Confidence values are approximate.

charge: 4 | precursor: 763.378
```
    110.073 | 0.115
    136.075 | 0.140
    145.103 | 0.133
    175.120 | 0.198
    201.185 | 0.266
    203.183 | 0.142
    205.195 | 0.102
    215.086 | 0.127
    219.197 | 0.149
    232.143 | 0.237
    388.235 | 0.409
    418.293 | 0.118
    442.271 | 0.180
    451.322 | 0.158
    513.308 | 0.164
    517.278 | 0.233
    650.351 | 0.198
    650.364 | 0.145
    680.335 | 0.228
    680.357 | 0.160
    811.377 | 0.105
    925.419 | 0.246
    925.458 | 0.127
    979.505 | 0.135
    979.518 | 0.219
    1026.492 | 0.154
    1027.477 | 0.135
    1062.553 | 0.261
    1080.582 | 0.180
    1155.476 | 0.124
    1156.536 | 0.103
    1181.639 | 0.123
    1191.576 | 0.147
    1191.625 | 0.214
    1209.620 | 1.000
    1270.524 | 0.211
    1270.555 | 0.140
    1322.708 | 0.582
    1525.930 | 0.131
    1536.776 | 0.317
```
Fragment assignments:
y1 +R 175.120
y2 +G 232.143
y4 +GV 388.235
y5 +E 517.278
y6 +Y 680.335
y7 +M 811.377
y8 +N 925.419
y11 +DET 1270.524
b1 +(+304.21)-H 442.271
b2 +A 513.308
b3 +H 650.364
b6 +LTD 979.518
b7 +T 1080.582
b8 +E 1209.620
b9 +I 1322.708
y18-H2O 2+ 1027.477
b7-H2O 1062.553
b8-H2O 1191.625
b11-H2O 1536.776
immonium H 110.073
immonium Y 136.075
First choice: (+304.21)-HAHLTDTEIMTLIDETNMYEGVGR 0.99
Mods: an iTRAQ 8-plex tag on the N-terminus
Chemical formula: C123[13C]7H208N35[15N]O44S2
Intensity explained: 67%
Bonds covered: 15 of 23
Precursor neutral mass: 3049.483 Da
Order taken from the database: L4-D6, M10-I13, D14-T16, G21-V22

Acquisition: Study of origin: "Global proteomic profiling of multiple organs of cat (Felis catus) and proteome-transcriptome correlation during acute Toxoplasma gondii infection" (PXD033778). Sample source (organism): Felis catus. The sample: time: 7 days post-infection. Digestion was done with trypsin. The instrument used was TripleTOF 5600.